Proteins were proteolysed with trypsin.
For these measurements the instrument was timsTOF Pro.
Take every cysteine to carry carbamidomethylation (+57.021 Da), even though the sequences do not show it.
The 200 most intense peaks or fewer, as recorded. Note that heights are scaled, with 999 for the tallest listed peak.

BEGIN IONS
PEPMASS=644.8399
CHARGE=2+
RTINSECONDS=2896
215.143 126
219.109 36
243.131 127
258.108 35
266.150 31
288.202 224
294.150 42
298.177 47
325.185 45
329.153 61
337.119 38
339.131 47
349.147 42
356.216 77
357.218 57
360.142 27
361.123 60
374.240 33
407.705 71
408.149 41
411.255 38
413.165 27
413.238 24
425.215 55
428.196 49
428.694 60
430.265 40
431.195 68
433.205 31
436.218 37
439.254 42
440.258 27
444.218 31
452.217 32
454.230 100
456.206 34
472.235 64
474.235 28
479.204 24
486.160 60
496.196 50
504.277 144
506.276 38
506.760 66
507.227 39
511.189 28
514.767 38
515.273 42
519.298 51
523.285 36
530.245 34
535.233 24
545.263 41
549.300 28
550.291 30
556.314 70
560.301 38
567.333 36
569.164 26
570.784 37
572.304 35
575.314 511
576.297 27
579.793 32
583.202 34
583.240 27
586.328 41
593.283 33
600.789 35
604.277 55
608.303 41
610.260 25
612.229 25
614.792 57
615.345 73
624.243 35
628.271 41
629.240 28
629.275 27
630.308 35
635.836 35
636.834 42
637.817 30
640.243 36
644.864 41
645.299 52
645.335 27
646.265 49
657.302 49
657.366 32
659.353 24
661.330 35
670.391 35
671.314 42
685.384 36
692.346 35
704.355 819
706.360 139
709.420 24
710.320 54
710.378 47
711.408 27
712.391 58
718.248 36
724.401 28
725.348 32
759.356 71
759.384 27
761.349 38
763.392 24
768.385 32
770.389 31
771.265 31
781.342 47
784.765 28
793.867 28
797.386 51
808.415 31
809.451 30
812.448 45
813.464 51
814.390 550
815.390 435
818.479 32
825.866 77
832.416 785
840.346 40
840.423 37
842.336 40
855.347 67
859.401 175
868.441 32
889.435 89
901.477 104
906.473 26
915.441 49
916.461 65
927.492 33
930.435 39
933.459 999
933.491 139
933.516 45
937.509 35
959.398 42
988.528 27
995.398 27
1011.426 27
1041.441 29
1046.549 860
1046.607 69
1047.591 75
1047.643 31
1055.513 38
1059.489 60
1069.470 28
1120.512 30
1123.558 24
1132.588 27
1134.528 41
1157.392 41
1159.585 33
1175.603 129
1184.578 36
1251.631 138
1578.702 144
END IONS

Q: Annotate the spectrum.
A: 288.202 y2+ +LR, 504.277 y4+ +TD, 575.314 y5+ +A, 704.355 y6+ +E, 832.416 y7+ +Q, 933.459 y8+ +T, 1046.549 y9+ +L, 1175.603 y10+ +E, 243.131 b2+ +LE, 356.216 b3+ +L, 407.705 y7-H2O++, 915.441 y8-H2O+, 514.767 y9-H2O++, 439.254 b4-H2O+, 768.385 b7-NH3+, 868.441 b8-H2O+, 635.836 parent-H2O++, 258.108 QE internal, 515.273 y9-H2O++ M+1

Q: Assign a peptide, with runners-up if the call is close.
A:
* LELTQEATDLR: 99%

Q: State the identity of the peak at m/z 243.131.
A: m/z 243.131: b2+, the first 2 residues (LE), charge 1+.

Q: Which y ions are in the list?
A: y2, y4, y5, y6, y7, y8, y9 and y10.